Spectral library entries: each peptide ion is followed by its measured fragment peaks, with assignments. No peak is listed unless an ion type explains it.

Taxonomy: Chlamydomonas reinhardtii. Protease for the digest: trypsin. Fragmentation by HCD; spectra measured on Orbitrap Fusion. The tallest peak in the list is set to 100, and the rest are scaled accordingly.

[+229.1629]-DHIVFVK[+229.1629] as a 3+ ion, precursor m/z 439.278
110.0706  4 "Imm-H"
120.0810  14 "Imm-F"
230.1706  22 "intact tag"
241.6320  9 "b2^2"
298.1725  9 "b3^2"
345.1931  14 "b1"
347.7086  5 "b4^2"
376.2759  52 "y1"
454.2615  12 "a2"
475.3441  30 "y2"
482.2563  100 "b2"
567.3442  5 "a3"
595.3391  19 "b3"
622.4139  48 "y3"
658.4143  3 "parent^2"
694.4097  6 "b4"
721.4860  15 "y4"
Match confidence: almost certain

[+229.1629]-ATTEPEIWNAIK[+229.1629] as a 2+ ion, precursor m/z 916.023
159.0918  4 "Imm-W"
230.1699  47 "intact tag"
273.2125  12 "a1"
301.2079  23 "b1"
374.2600  5 "a2"
376.2758  62 "y1"
402.2546  20 "b2"
489.3600  25 "y2"
503.3009  15 "b3"
560.4026  23 "y3"
604.3535  20 "a4"
614.3375  6 "b4-H2O"
632.3466  90 "b4"
674.4380  23 "y4"
711.3493  6 "internal PEIWNA"
729.4080  6 "b5"
830.4476  4 "a6"
858.4417  40 "b6"
860.5193  39 "y5"
907.0193  30 "parent-H2O^2"
907.5139  36 "parent-NH3^2"
943.5294  9 "a7"
971.5278  46 "b7"
973.6013  18 "y6"
1102.6439  7 "y7"
1129.6166  5 "a8"
1157.6030  17 "b8"
1199.7008  100 "y8"
1271.6545  18 "b9"
1328.7322  11 "y9"
1342.6791  22 "b10"
1429.7800  12 "y10"
1455.7712  14 "b11"
1530.8497  14 "y11"
Match confidence: almost certain

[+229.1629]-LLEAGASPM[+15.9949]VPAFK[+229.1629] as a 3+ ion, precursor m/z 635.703
141.1023  4 "internal PA-CO"
169.0974  6 "internal PA"
217.1005  1 "internal PM[+15.9949]-CO"
230.1702  4 "intact tag"
245.0955  27 "internal PM[+15.9949]"
332.1277  1 "internal SPM[+15.9949]"
343.2547  3 "b1"
344.1641  7 "internal PM[+15.9949]V"
346.2209  15 "y4^2"
376.2757  10 "y1"
431.1962  1 "internal SPM[+15.9949]V"
456.3401  3 "b2"
517.8002  4 "y7^2"
523.3448  22 "y2"
585.3823  8 "b3"
594.3818  17 "y3"
614.3713  1 "parent-CH4SO^3"
614.7067  2 "parent-CH4SO^3 M+1"
656.4210  7 "b4"
691.4352  100 "y4"
713.4403  14 "b5"
756.4810  4 "a6"
784.4777  25 "b6"
790.5042  9 "y5"
843.5145  7 "a7"
853.4990  16 "b7-H2O"
871.5104  53 "b7"
937.5389  1 "y6"
968.5635  1 "b8"
970.5936  1 "y7-CH4SO"
1034.5851  2 "y7"
1115.5983  10 "b9"
1150.6664  2 "b10-CH4SO"
1186.6742  2 "a10"
1214.6680  3 "b10"
Match confidence: almost certain